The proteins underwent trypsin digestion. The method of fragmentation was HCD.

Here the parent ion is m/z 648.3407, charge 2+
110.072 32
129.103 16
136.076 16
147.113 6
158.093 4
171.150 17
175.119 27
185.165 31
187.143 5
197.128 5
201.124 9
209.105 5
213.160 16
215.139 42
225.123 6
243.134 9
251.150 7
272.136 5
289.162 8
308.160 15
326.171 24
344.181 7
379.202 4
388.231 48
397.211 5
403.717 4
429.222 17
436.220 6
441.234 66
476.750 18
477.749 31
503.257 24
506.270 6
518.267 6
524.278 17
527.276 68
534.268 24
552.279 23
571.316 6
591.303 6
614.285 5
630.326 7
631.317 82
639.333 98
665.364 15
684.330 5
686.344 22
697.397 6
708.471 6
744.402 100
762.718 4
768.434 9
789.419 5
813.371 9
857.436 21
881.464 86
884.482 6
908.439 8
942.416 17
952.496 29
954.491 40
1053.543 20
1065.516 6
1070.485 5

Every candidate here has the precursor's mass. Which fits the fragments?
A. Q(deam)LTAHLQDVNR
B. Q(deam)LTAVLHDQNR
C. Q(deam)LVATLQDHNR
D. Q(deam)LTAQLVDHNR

Answer: A
Matched b and y ions by option: 18 for A, 10 for B, 7 for C and 10 for D.

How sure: near certain, 99%
Labelled peaks: 175.119: y1; 289.162: y2; 388.231: y3; 503.257: y4; 631.317: y5; 744.402: y6; 881.464: y7; 441.234: y7^2+; 952.496: y8; 476.750: y8^2+; 1053.543: y9; 527.276: y9^2+; 243.134: b2; 344.181: b3; 552.279: b5; 665.364: b6; 397.211: b7^2+; 908.439: b8; 158.093: y1-NH3; 272.136: y2-NH3; 614.285: y5-NH3; 518.267: y9-H2O^2+; 225.123: b2-H2O; 326.171: b3-H2O; 534.268: b5-H2O; 215.139: a2; 639.333: prec-H2O^2+; 209.105: int(AH); 251.150: int(HL); 110.072: immonium H